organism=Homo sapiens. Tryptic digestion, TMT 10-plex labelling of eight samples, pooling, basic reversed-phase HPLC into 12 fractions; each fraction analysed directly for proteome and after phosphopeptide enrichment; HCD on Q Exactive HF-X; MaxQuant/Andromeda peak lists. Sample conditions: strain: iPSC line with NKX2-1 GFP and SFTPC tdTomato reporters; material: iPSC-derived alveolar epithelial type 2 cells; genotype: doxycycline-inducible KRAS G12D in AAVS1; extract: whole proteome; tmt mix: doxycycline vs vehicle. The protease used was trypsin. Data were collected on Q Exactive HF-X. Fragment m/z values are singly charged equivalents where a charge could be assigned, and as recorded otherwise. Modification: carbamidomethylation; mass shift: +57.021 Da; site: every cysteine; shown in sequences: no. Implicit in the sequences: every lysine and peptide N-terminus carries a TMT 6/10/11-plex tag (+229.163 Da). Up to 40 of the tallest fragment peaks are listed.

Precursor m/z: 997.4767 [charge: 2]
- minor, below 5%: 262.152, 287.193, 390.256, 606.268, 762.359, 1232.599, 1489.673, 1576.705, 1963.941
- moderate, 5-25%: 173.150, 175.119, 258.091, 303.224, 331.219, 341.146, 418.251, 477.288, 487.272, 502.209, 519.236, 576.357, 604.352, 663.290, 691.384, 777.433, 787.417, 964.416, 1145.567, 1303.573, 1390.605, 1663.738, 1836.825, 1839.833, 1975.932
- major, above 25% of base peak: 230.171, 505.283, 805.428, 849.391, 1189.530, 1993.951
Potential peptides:
  TSSVSNPQDSVGSPCSR (prob. 99%)
Molecular formula: C76[13C]4H133N24[15N]O32S; Calculated mass: 1992.9374 Da; Precursor mass error: +0.7 ppm; Intensity explained: 90%; Backbone bonds with an ion: 14 of 16; From protein: Paxillin (PXN, P49023); Residues: 94-110; Precursor neutral mass: 1992.939 Da; Stretches of unproven order: P7-Q8, P14-C15
Fragment annotation: 1993.951: prec | 849.391: y8 | 805.428: b6 | 230.171: cleaved tag | 1189.530: y11 | 505.283: b3 | 604.352: b4 | 502.209: y4-NH3 | 691.384: b5 | 331.219: b1 | 1145.567: b9 | 1390.605: y13 | 519.236: y4 | 576.357: a4 | 418.251: b2 | 663.290: y6 | 175.119: y1 | 303.224: a1 | 258.091: internal-PC | 777.433: a6 | 341.146: internal-PQD | 1663.738: y16 | 1303.573: y12 | 477.288: a3 | 787.417: b6-H2O | 964.416: y9 | 487.272: b3-H2O | 606.268: y5 | 1576.705: y15 | 1232.599: b10 | 762.359: y7 | 390.256: a2 | 262.152: y2 | 1489.673: y14